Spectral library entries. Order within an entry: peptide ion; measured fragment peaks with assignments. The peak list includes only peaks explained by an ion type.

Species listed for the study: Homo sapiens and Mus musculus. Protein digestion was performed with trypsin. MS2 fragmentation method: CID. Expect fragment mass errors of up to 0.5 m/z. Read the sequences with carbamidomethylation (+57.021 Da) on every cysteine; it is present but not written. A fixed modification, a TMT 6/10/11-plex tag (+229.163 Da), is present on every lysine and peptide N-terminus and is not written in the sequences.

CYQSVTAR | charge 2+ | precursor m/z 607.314
175.29 364 y1
229.09 148 y2-NH3
330.15 231 y3-NH3
362.23 315 a1
390.05 420 b1
553.17 190 b2
598.67 999 precursor-H2O++
681.37 364 b3
768.33 327 b4
867.32 193 b5
968.40 259 b6
1022.44 288 b7-NH3
Estimated probability: 99%